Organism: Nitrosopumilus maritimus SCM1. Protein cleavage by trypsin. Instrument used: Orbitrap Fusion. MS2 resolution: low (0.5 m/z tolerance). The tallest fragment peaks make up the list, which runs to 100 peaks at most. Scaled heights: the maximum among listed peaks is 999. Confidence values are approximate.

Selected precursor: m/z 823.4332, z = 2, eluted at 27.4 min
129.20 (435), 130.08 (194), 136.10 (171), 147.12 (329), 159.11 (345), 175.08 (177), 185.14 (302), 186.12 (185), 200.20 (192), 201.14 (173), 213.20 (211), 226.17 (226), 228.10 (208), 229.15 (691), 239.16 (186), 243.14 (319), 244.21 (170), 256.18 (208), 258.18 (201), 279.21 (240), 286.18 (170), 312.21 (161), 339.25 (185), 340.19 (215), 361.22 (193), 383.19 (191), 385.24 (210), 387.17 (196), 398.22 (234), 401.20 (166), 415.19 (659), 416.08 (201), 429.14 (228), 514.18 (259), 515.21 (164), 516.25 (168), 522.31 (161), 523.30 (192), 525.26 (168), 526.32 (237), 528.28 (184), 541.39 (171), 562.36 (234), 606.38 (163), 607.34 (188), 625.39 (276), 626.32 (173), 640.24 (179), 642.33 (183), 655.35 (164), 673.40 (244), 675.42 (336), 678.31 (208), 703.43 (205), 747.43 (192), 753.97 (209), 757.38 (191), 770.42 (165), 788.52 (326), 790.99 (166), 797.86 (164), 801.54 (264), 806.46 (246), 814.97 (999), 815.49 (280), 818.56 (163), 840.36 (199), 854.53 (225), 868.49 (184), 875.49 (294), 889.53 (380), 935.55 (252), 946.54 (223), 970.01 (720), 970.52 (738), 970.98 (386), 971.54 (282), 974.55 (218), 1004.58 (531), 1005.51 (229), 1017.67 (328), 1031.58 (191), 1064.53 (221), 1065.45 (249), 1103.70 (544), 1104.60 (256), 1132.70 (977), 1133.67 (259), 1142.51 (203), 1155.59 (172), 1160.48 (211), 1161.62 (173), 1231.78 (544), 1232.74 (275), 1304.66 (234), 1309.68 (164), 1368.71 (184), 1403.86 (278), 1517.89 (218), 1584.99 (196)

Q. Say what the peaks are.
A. 129.20 -> y_1-H2O, 147.12 -> y_1, 159.11 -> Imm-W, 226.17 -> b_2-NH3, 243.14 -> b_2, 339.25 -> b_3-H2O, 340.19 -> b_3-NH3, 361.22 -> y_3, 525.26 -> b_4-H2O, 526.32 -> b_4-NH3, 625.39 -> b_5-NH3, 642.33 -> b_5, 673.40 -> y_6-NH3, 747.43 -> y_7, 757.38 -> b_6, 818.56 -> y_8, 889.53 -> y_9, 1004.58 -> y_10, 1005.51 -> y_10 iso1, 1103.70 -> y_11, 1104.60 -> y_11 iso1, 1155.59 -> b_11-NH3, 1368.71 -> b_13-H2O, 1403.86 -> y_13, 1517.89 -> y_14

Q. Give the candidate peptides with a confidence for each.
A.
- KNNWVDAAGDTITLK (prob. 99%)